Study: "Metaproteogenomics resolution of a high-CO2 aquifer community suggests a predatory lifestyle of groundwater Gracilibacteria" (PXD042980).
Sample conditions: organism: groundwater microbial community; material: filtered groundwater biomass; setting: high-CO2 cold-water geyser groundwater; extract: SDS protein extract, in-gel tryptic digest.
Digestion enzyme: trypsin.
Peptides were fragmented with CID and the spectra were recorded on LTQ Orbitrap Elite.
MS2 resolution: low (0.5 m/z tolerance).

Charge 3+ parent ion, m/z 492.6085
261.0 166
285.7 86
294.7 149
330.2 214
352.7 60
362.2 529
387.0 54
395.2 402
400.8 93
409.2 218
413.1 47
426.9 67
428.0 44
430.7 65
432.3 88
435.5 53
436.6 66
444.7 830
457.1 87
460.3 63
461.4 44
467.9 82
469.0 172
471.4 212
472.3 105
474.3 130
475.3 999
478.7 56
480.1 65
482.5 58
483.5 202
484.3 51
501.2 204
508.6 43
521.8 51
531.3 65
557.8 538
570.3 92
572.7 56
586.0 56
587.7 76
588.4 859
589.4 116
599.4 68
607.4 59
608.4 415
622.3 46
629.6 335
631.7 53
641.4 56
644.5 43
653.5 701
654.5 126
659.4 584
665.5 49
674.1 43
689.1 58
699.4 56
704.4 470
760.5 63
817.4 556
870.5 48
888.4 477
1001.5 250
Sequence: KAM[Oxidation]LEDLAILTGGK - possible, 50% or KAM[Oxidation]LEDIAILTGGK - possible, 50%
These differ only by I and L, which have the same mass.
Neutral mass: 1474.804 Da
Ions assigned, assuming the first:
261.0	y3
294.7	y6²⁺
330.2	y7²⁺
352.7	b6²⁺
362.2	y4
387.0	y8²⁺
409.2	b7²⁺
432.3	a4
444.7	b8²⁺ or y9²⁺
460.3	b4
475.3	y5
501.2	b9²⁺
557.8	b10²⁺
570.3	y6-H2O
588.4	y6
589.4	y6 iso1
608.4	b11²⁺
641.4	y7-H2O
659.4	y7
704.4	b6
817.4	b7
888.4	b8
1001.5	b9